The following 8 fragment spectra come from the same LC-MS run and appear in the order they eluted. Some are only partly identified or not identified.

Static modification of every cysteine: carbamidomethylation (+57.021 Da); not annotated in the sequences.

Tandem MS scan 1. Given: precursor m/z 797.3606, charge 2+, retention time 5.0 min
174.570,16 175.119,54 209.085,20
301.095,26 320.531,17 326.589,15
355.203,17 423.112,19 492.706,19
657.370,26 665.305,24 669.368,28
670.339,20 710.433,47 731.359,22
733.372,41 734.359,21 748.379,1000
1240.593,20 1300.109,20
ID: no reliable match

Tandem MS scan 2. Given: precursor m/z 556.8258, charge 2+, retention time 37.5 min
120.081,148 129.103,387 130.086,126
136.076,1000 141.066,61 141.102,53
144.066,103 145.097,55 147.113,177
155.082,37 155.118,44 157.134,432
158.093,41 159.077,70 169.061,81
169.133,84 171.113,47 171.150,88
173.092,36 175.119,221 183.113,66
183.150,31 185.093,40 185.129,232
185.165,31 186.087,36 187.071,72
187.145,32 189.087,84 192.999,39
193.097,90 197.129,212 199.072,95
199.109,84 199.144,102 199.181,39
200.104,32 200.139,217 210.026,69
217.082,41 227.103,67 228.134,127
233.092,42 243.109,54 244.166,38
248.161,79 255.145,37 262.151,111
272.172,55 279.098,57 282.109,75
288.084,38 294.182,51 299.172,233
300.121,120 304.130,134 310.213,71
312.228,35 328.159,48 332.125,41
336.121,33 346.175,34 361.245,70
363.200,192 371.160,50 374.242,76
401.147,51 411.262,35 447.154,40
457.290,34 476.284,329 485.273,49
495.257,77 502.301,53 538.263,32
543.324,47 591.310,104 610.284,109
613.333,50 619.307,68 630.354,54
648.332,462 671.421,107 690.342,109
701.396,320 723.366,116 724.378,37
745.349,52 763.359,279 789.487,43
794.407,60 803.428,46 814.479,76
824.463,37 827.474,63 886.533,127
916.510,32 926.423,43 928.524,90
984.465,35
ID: ALNIAQQNIK
Estimated confidence: almost certain
Other possibilities: -
Interpreted peaks:
129.10: y1-H2O
130.09: y1-NH3
147.11: y1
157.13: a2
185.13: b2
299.17: b3
374.24: y3
485.27: y4-NH3
502.30: y4
613.33: y5-NH3
630.35: y5
701.40: y6
814.48: y7
928.52: y8

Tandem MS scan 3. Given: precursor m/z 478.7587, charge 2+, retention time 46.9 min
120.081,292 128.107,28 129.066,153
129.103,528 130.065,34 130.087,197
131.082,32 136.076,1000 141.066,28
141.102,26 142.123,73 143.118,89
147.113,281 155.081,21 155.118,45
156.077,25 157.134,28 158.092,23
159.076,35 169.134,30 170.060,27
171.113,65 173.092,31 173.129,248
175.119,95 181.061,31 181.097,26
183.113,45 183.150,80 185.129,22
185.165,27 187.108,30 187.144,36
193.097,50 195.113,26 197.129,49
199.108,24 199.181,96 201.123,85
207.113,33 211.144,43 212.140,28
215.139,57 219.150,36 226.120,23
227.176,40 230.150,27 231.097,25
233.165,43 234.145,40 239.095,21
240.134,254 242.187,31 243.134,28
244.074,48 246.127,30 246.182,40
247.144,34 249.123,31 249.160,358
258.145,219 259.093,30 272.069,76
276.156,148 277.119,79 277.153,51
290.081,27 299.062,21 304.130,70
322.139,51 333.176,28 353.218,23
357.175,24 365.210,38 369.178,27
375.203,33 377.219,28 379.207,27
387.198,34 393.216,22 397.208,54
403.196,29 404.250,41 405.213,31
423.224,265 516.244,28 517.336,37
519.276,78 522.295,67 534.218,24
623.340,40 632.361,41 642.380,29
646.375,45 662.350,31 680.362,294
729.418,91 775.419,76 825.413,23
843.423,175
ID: IYGTVFEK
Estimated confidence: almost certain
Other possibilities: -
Interpreted peaks:
120.08: imm(F)
129.10: y1-H2O
130.09: y1-NH3
131.08: internal GT-CO
136.08: imm(Y)
141.07: internal GT-H2O
147.11: y1
159.08: internal GT
173.13: internal TV-CO
183.11: internal TV-H2O
201.12: internal TV
219.15: internal VF-CO
247.14: internal VF
249.12: internal FE-CO
249.16: a2
258.15: y2-H2O
276.16: y2
277.12: internal FE
277.15: b2
304.13: internal YGT-H2O
322.14: internal YGT
405.21: y3-H2O
423.22: y3
522.30: y4
623.34: y5
662.35: y6-H2O
680.36: y6
825.41: y7-H2O
843.42: y7

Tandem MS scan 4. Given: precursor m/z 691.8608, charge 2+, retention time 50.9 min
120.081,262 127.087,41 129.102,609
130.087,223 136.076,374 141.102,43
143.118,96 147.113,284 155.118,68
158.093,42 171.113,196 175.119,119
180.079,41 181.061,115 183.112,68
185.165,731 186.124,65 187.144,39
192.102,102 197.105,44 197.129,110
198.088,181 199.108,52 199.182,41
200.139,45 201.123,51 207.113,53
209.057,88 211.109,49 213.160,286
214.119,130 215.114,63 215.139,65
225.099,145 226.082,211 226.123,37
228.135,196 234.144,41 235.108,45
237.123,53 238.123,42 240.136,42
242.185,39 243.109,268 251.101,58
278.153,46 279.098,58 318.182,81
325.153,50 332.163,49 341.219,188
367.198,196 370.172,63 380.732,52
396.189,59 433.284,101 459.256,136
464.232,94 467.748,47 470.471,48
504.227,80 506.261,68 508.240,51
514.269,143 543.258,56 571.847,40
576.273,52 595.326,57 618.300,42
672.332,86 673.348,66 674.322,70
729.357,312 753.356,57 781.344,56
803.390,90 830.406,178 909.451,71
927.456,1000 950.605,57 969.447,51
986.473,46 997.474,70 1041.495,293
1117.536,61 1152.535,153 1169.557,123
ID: none found

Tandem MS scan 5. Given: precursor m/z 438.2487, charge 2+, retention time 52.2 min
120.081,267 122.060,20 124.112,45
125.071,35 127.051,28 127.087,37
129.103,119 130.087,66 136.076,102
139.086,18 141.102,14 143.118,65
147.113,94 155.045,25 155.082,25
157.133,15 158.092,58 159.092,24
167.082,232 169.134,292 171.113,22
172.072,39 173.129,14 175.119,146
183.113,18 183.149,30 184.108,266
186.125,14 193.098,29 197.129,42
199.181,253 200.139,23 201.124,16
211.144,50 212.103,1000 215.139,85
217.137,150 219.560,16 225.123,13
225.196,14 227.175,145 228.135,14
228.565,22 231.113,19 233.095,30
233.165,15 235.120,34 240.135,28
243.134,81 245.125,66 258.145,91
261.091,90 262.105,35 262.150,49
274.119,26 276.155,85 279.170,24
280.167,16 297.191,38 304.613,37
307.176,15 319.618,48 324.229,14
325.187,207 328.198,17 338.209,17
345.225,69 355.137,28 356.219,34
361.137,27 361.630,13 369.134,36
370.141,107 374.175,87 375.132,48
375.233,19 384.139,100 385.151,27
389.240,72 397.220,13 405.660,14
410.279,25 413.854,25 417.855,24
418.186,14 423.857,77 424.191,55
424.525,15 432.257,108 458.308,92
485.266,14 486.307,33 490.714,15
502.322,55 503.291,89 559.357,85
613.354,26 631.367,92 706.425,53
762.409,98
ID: IMELIEK
Estimated confidence: highly likely
Other possibilities: -
Interpreted peaks:
129.10: y1-H2O
130.09: y1-NH3
147.11: y1
217.14: a2
258.15: y2-H2O
276.16: y2
374.18: b3
389.24: y3
502.32: y4
613.35: y5-H2O
631.37: y5
762.41: y6

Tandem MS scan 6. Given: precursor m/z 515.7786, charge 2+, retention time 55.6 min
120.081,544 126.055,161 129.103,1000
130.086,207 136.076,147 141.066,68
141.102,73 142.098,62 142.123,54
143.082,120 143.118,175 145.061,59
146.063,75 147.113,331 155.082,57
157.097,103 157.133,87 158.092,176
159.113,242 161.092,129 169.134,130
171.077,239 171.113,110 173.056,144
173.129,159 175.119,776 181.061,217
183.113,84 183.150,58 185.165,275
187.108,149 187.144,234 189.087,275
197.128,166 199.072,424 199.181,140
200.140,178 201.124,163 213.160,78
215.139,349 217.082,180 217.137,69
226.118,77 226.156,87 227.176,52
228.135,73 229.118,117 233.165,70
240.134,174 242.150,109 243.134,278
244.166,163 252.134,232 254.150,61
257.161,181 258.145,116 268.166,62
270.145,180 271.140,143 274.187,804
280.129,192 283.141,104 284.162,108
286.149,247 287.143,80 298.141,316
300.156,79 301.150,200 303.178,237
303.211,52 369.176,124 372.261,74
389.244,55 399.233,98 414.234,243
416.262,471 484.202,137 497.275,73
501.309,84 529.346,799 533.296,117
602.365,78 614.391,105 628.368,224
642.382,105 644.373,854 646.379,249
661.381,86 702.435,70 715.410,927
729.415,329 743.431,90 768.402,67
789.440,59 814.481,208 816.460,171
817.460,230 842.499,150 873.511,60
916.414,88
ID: ESVADIIQR
Estimated confidence: almost certain
Other possibilities: -
Interpreted peaks:
158.09: y1-NH3
175.12: y1
189.09: a2
199.07: b2-H2O
217.08: b2
240.13: internal SVA-H2O
258.15: internal SVA
286.15: y2-NH3
298.14: b3-H2O
300.16: internal ADI
303.18: y2
369.18: b4-H2O
399.23: y3-NH3
416.26: y3
484.20: b5-H2O
529.35: y4
644.37: y5
715.41: y6
814.48: y7

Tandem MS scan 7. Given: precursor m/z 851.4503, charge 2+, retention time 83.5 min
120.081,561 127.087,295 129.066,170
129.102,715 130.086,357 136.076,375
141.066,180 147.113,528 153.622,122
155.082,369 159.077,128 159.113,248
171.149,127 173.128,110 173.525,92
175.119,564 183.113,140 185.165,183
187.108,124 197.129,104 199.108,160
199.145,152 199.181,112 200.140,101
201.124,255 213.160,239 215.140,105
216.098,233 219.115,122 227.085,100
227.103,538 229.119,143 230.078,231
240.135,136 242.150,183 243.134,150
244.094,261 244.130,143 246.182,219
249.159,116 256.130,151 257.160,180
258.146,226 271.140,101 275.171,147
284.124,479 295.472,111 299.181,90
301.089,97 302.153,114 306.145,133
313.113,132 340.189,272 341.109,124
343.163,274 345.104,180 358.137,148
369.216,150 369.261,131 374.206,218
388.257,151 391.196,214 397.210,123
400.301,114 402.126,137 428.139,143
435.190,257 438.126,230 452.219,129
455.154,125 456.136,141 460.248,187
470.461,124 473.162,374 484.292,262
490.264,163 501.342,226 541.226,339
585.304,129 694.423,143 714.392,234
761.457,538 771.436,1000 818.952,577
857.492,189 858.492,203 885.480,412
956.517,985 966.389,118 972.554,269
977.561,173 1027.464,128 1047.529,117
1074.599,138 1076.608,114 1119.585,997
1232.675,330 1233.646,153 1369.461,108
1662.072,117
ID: SVGPELYANPALVTDR
Estimated confidence: highly likely
Other possibilities: -
Interpreted peaks:
136.08: imm(Y)
159.11: a2
175.12: y1
187.11: b2
244.13: b3
284.12: internal GPE
340.19: internal PEL
391.20: y3
397.21: internal GPEL
452.22: b5-H2O
490.26: y4
771.44: y7
885.48: y8
956.52: y9
1119.59: y10
1232.68: y11

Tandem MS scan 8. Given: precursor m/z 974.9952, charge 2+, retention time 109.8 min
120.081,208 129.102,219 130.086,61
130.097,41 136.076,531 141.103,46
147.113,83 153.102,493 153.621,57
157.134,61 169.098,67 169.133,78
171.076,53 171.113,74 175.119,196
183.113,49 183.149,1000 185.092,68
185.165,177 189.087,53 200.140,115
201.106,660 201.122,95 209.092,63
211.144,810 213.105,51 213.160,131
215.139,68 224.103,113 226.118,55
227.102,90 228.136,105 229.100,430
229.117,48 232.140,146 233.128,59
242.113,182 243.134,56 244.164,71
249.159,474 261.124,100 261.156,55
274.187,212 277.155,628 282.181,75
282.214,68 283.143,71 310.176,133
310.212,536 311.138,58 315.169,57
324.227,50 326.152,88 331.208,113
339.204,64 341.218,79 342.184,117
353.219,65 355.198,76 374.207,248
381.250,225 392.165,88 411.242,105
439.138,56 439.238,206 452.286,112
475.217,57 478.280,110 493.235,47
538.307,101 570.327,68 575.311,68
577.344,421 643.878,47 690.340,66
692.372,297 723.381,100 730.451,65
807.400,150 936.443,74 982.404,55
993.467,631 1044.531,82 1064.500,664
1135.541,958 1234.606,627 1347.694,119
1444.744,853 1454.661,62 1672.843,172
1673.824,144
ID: IYPMPLMAGGEDPVFVGR
Estimated confidence: highly likely
Other possibilities: -
Interpreted peaks:
120.08: imm(F)
136.08: imm(Y)
175.12: y1
232.14: y2
249.16: a2
277.16: b2
326.15: internal PMP
331.21: y3
342.18: internal MPL
374.21: b3
392.17: internal YPM
439.24: internal PMPL
478.28: y4
577.34: y5
1444.74: y14

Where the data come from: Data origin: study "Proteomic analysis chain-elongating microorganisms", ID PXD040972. A chain-elongating enrichment culture dominated by Clostridium kluyveri was grown in batch bioreactors with ethanol as the only substrate (or with added acetate or butyrate) to test whether the catabolic stoichiometry shifts, for example to direct ethanol-to-hexanoate conversion. Whole-cell shotgun proteomics compared biomass from the inoculum with samples taken at the start of later metabolic phases of the ethanol-only batch, each injected in technical replicate. Conditions of this sample: organism: Clostridium kluyveri-dominated enrichment culture; material: cell pellet; medium: mineral medium. Proteins were cut into peptides with trypsin. Spectra were acquired by HCD fragmentation; the instrument was Q Exactive.